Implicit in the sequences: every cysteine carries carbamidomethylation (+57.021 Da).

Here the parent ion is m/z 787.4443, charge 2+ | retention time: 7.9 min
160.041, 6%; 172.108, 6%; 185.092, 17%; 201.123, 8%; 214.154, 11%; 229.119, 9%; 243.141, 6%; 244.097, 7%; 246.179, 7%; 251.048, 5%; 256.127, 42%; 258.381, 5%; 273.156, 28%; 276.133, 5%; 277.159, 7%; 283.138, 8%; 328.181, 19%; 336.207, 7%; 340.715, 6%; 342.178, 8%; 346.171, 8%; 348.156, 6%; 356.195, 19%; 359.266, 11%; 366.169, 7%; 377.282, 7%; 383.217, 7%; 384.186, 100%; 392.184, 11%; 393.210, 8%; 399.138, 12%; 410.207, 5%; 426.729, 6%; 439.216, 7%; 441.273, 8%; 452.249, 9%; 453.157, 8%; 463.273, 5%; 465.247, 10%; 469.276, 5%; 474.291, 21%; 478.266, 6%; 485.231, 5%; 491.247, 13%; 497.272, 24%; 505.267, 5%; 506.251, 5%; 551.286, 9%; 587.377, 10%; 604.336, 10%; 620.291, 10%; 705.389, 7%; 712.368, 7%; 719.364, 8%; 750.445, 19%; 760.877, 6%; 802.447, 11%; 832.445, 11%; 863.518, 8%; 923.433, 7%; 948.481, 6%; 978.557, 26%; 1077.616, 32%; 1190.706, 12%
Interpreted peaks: 246.179 = y2 | 359.266 = y3 | 474.291 = y4 | 587.377 = y5 | 750.445 = y6 | 863.518 = y7 | 978.557 = y8 | 1077.616 = y9 | 1190.706 = y10 | 185.092 = b2 | 256.127 = b3 | 384.186 = b4 | 497.272 = b5 | 356.195 = a4 | 469.276 = a5 | 201.123 = int(DL-CO) | 229.119 = int(DL) | 392.184 = int(DLY) | 441.273 = int(LVDL) | 491.247 = int(VDLY) | 505.267 = int(DLYI)
Likeliest peptide: (+26)-TGAQLVDLYIDLVK
ID confidence: 0.90
Modifications: an acetaldehyde adduct on the N-terminus; Monoisotopic mass: 1572.8763 Da; Backbone bonds with an ion: 11 of 13; Protein match: Enolase (ENO, Q8IJN7); Organism: Plasmodium falciparum; Order not fixed by the main ion series: T1-G2, V13-K14

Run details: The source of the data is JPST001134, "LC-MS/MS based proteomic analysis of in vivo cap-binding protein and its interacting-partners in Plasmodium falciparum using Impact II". Taxonomy: Plasmodium falciparum 3D7. Recorded for this sample: strain: 3D7. Proteins were digested with trypsin. Measurements were performed with impact II as the instrument.